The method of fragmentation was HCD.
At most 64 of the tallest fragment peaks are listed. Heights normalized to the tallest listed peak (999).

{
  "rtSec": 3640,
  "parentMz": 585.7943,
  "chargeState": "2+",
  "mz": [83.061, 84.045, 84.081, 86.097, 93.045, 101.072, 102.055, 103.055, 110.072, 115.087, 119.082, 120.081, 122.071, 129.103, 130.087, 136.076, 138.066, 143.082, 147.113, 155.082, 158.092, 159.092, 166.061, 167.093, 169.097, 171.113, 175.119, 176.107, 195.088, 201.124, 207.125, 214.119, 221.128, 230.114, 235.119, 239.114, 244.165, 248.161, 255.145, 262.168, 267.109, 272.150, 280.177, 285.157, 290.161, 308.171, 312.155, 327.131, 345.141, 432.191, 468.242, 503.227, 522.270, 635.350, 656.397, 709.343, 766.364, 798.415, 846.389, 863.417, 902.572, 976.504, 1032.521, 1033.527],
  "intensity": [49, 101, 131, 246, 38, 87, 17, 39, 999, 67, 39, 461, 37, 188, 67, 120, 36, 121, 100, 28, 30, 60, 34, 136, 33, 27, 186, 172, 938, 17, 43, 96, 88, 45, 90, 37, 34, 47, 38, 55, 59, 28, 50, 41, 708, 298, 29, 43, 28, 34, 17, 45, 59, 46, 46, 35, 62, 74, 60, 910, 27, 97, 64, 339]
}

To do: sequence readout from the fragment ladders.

The precursor at m/z 585.7943 with charge 2+ has a neutral mass of 1169.574 Da.

y ions, from the C-terminus, starting at water plus a proton (19.018):
y1 175.119: +156.101 = R
y 709.343: +534.224 = a gap, left open
y 766.364: +57.021 = G
y 863.417: +97.053 = P
y 976.504: +113.087 = L/I
y 1033.527: +57.023 = G
Between the last y ion and the whole peptide (MH+): 137.05 = H

b series, read from the N-terminus, beginning at a proton (1.007):
b2 195.088: +194.081 = a mass that would fit G + H
b3 308.171: +113.083 = L/I

Combined: HGLPG(534.224 Da)R. These steps give only the mass of each gap. L is written for L/I.

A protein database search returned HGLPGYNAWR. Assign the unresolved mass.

534.224: YNAW, 534.223 by calculation
Its calculated mass is 1169.573 Da, and the precursor gives 1169.574.

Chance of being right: 0.99
Peak identities:
y1	175.119
y5	709.343
y6	766.364
y7	863.417
y8	976.504
y9	1033.527
b2	195.088
b3	308.171
y1-NH3	158.092
y7-NH3	846.389
b3-H2O	290.161
a2	167.093
a3	280.177
int(PG)	155.082
int(GL)	171.113
int(PGYN)	432.191
int(PGYNA)	503.227
immonium L/I	86.097
immonium H	110.072
immonium Y	136.076
immonium W	159.092